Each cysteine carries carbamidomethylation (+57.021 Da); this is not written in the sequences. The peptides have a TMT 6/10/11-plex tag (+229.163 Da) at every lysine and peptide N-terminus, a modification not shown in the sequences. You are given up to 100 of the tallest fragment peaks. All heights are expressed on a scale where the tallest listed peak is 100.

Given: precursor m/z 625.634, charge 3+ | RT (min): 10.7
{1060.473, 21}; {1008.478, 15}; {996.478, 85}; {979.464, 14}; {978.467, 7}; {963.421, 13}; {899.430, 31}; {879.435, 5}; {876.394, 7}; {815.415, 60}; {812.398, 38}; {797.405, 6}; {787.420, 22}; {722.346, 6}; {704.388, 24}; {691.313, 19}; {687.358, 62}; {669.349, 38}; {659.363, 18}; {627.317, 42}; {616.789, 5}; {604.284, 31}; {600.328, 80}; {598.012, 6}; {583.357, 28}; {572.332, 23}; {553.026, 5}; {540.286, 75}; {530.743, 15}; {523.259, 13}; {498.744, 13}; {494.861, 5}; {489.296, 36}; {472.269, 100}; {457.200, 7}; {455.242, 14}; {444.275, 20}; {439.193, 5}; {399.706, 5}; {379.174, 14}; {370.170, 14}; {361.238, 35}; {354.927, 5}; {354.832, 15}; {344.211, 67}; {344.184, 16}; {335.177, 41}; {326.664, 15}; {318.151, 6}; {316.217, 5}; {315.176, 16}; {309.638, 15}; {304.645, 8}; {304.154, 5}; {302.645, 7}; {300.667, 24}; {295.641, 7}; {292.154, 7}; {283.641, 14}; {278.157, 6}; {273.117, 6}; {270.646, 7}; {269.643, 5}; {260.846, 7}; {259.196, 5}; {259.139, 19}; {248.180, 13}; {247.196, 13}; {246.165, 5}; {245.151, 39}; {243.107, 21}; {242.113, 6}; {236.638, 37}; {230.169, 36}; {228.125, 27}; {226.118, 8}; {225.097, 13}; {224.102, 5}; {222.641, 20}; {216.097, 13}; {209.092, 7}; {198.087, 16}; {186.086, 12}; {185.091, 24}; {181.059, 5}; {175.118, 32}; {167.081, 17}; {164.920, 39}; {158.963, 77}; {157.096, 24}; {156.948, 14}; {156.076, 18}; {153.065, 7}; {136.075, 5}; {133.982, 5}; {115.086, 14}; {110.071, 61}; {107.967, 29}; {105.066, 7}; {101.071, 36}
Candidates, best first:
  NQQSQPSGQSPQGM(+15.99)R | high
Elemental formula: C71[13C]4H124N25[15N]O28S
Calculated mass: 1873.8904 Da
Explained intensity: 52%
Bond coverage: 11 of 14
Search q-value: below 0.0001
Organism: Mus musculus
Measured neutral mass: 1873.880 Da
Stretches of unproven order: G8-Q9, P11-Q12, G13-M14
Annotation: b2 (472.269); y10-CH4SO (996.478); b3 (600.328); y5-CH4SO (540.286); b1 (344.211); b4 (687.358); b5 (815.415); y6-CH4SO (627.317); b4-H2O (669.349); y8-CH4SO (812.398); cleaved tag (230.169); immonium Q (101.071); y1 (175.118); y5 (604.284); y9-CH4SO (899.430); a3 (572.332); a5 (787.420); y10 (1060.473); a2 (444.275); y6 (691.313); a4 (659.363); y3-CH4SO (315.176); y10++ (530.743); y3 (379.174); int. QPSG (370.170); b2-NH3 (455.242); y9 (963.421); y10-CH4SO++ (498.744); y5++ (302.645); y5-CH4SO++ (270.646); y8 (876.394); int. PSGQS (457.200); y2-NH3++ (153.065); int. PSG (242.113); b5-H2O (797.405); int. SGQ (273.117); int. PSG-H2O (224.102); a1 (316.217)

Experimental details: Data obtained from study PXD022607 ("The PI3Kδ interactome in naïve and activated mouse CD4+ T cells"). Sample: Mus musculus. Recorded for this sample: material: CD4+ T cell blasts; extract: streptavidin affinity purification; mixed: p110δ-AviTag vs control pull-down, unstimulated vs TCR-stimulated. Peptides were produced with trypsin as the protease. The measurements used Q Exactive Plus as the mass spectrometer and HCD for fragmentation.